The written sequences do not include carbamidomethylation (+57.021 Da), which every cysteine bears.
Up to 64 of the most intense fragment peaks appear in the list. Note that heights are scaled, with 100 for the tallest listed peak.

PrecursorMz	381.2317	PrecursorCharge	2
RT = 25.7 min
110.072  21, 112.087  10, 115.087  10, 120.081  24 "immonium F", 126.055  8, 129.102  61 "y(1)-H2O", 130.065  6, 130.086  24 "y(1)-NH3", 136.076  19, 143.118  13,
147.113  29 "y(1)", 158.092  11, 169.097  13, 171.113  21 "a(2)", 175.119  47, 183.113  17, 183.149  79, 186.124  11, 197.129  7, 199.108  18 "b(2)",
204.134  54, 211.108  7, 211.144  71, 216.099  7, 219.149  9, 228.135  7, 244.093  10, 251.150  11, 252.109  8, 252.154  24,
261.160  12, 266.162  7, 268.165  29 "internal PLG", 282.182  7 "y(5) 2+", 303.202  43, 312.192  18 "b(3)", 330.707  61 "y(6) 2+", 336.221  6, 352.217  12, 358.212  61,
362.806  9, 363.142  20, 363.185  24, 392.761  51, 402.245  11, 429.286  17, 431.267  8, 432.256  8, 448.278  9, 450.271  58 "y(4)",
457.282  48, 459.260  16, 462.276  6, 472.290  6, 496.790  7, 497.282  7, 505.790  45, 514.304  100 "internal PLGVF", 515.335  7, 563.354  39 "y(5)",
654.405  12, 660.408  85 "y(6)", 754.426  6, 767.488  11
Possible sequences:
- TPLGVFK (strong, 85%)
- another sequence or form (very weak, 15%)
Intensity explained: 38%
Bond coverage: 4 of 6
Neutral mass: 760.449 Da

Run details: Protein cleavage by trypsin. The peptides were measured on Q Exactive HF-X.